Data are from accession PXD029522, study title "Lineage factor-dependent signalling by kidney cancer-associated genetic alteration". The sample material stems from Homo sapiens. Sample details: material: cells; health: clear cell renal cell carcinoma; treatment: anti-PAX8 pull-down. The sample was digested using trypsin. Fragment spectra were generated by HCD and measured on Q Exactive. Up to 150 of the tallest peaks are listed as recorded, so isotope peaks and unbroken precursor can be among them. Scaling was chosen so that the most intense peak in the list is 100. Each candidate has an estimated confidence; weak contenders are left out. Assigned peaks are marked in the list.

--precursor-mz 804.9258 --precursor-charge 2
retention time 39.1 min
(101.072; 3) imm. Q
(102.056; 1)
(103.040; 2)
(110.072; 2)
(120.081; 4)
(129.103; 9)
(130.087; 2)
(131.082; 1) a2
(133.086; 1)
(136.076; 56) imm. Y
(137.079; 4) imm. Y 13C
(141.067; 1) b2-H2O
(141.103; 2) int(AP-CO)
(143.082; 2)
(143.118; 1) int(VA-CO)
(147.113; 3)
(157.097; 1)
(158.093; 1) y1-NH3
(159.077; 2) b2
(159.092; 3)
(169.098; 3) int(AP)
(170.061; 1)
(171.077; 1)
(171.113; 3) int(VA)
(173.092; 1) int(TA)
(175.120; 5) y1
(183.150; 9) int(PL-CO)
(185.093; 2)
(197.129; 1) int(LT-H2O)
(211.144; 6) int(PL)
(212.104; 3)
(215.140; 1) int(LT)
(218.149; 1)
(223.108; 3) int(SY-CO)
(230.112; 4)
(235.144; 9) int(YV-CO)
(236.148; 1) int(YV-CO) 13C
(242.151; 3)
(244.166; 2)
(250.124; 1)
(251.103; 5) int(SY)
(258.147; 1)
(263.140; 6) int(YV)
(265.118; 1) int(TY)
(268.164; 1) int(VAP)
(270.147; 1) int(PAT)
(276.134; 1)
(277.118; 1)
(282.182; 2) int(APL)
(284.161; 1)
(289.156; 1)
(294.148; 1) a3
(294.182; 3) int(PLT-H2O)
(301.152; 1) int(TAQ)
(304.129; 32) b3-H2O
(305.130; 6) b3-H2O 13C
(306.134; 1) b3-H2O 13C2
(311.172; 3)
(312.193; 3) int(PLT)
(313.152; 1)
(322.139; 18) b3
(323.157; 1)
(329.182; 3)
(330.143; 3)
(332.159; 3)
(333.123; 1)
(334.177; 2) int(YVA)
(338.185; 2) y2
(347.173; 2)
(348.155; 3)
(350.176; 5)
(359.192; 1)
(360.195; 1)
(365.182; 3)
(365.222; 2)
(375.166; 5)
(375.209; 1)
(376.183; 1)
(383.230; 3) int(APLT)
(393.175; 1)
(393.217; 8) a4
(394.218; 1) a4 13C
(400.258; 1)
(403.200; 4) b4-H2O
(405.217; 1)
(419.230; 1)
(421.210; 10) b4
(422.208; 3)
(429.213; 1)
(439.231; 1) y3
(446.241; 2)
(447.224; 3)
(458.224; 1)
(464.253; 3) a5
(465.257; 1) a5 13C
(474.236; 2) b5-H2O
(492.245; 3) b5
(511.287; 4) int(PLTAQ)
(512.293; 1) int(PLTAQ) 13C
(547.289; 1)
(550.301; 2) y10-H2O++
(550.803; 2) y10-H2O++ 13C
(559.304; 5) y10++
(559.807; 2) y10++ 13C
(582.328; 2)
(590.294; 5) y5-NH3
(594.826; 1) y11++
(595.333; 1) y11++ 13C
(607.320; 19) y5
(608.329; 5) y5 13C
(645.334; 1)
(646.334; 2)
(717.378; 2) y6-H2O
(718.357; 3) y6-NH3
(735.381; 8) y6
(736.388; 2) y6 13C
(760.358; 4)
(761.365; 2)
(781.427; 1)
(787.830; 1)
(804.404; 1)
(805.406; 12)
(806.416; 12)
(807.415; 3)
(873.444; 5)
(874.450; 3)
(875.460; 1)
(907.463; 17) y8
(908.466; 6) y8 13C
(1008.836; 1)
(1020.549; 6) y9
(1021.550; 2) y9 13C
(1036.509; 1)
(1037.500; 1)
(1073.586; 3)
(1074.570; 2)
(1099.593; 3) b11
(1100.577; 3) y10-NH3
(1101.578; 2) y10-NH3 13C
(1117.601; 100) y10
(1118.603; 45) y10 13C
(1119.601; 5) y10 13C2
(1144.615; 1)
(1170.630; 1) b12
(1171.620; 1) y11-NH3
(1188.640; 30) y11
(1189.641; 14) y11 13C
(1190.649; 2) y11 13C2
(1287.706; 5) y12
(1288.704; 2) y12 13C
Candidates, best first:
1) ASYVAPLTAQPATYR (99%)
Modified residues: none
Chemical formula: C73H113N19O22
Theoretical neutral mass: 1607.8308 Da
Mass error: +3.9 ppm
Share of listed intensity explained: 77%
Cleavages seen: 12 of 14
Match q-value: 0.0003
From protein: RNA-binding protein 14 (RBM14, Q96PK6)
Protein positions: 224-238
Measured neutral mass: 1607.837 Da
Stretches of unproven order: A1-S2, T8-A9